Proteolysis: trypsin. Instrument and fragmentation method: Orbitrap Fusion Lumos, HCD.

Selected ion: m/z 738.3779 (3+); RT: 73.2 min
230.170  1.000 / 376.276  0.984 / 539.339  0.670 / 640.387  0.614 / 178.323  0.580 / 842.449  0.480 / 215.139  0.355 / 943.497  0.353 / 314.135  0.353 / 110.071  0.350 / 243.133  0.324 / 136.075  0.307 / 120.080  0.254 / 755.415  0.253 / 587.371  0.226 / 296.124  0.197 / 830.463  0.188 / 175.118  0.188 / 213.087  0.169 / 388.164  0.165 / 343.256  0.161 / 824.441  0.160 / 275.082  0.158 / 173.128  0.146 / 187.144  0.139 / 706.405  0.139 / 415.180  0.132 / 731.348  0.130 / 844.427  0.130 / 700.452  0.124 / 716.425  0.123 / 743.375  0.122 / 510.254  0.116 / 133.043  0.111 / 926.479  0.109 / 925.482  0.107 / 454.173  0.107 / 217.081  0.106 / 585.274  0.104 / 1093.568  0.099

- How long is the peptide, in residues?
  The peptide has 17 residues.

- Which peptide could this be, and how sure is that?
  LEIC[+57.0215]NLTPDTLTSDTYK[+229.1629]
Probability correct: 99%
Could also be: none

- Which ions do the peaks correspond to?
  376.28 y1 | 539.34 y2 | 640.39 y3 | 755.42 y4 | 842.45 y5 | 943.50 y6 | 243.13 b2 | 743.38 b6 | 844.43 b7 | 824.44 y5-H2O | 925.48 y6-H2O | 926.48 y6-NH3 | 215.14 a2 | 213.09 internal PD | 217.08 internal DT | 275.08 internal C[+57.0215]N | 296.12 internal TPD-H2O | 314.14 internal TPD | 388.16 internal IC[+57.0215]N | 415.18 internal TPDT | 133.04 immonium C(cam) | 136.08 immonium Y | 230.17 whole tag

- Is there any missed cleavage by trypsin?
  No missed sites.

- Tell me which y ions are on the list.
  y1, y2, y3, y4, y5 and y6.